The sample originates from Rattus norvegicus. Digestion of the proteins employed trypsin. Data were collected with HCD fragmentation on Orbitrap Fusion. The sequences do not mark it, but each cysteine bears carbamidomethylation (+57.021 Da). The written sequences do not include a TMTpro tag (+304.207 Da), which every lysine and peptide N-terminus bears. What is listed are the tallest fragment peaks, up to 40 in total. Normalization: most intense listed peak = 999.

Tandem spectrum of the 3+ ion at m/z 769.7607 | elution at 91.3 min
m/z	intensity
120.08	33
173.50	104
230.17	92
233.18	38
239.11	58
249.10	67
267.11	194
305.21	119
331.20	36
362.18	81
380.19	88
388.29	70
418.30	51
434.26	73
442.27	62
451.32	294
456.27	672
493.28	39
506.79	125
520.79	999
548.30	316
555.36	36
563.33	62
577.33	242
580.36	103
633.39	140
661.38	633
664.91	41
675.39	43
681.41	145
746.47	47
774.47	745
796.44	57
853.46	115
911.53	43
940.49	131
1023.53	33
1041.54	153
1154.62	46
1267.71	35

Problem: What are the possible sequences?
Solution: ENIIHELLTSGDTEK (prob. 0.99)

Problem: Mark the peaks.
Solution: 239.11 internal HE-CO | 249.10 internal HE-H2O | 267.11 internal HE | 305.21 whole tag | 362.18 internal IHE-H2O | 380.19 internal IHE | 434.26 b1 | 451.32 y1 | 456.27 b5(2+) | 493.28 internal IIHE | 520.79 b6(2+) | 548.30 b2 | 563.33 y2-NH3 | 577.33 b7(2+) | 580.36 y2 | 633.39 a3 | 661.38 b3 | 675.39 b9-H2O(2+) | 681.41 y3 | 746.47 a4 | 774.47 b4 | 796.44 y4 | 853.46 y5 | 911.53 b5 | 940.49 y6 | 1041.54 y7 | 1154.62 y8 | 1267.71 y9

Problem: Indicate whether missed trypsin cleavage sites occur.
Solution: Zero missed sites.

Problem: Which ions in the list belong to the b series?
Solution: b1, b2, b3, b4, b5, b6 and b7.